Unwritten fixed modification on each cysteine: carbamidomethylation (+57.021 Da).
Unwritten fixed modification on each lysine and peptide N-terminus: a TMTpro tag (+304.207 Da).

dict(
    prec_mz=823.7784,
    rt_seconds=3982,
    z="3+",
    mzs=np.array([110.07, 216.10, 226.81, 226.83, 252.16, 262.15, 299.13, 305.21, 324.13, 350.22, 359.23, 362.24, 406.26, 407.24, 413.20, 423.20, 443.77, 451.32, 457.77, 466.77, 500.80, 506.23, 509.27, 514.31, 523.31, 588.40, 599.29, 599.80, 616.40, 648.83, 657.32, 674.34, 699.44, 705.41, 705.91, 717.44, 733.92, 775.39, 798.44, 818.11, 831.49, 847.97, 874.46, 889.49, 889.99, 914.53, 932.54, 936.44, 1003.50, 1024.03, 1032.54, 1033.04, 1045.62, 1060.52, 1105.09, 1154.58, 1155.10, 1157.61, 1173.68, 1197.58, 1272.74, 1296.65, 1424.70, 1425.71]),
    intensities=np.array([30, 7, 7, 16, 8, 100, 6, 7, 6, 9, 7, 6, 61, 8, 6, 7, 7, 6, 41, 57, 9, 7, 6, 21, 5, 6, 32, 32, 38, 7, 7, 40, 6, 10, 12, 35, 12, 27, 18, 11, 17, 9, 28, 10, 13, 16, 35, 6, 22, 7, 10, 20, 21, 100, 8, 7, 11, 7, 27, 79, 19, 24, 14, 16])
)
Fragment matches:
  262.15 y2
  674.34 y6
  775.39 y7
  874.46 y8
  1003.50 y9
  1060.52 y10
  1197.58 y11
  599.29 y11 2+
  1296.65 y12
  648.83 y12 2+
  1424.70 y13
  1032.54 y19 2+
  406.26 b1
  616.40 b3
  717.44 b4
  831.49 b5
  932.54 b6
  1045.62 b7
  1173.68 b8
  1272.74 b9
  705.41 b10 2+
  733.92 b11 2+
  798.44 b12 2+
  847.97 b13 2+
  657.32 y6-NH3
  1024.03 y19-NH3 2+
  699.44 b4-H2O
  914.53 b6-H2O
  889.49 b14-H2O 2+
  588.40 a3
  818.11 precursor-NH3 3+
  216.10 internal-TN
  324.13 internal-HGE
  413.20 internal-PLSD
  423.20 internal-VHGE
  110.07 immonium H
  305.21 intact tag
  599.80 y11 2+ M+1
  705.91 b10 2+ M+1
  889.99 b14-H2O 2+ M+1
  1033.04 y19 2+ M+1
  1425.71 y13 M+1
Peptide candidates:
* TPLTNTLQVHGEVTPLSDSR | 0.99
Mods: only the fixed ones; Elemental formula: C100[13C]7H178N28[15N]2O36; Error: -2.5 ppm; Matched intensity: 79%; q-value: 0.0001; Source protein: DOMON-like domain-containing protein (Bd2499, Q6MKA7); Residues: 10-29; Observed mass: 2468.313 Da

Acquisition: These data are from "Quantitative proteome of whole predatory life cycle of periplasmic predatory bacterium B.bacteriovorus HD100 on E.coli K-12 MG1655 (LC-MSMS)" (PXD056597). organism=Bdellovibrio bacteriovorus HD100. Recorded for this sample: strain: HD100 and K-12 MG1655; material: cell pellet; genotype: wild type; medium: Ca/HEPES buffer. Enzyme: trypsin. Instrument | Orbitrap Fusion Lumos.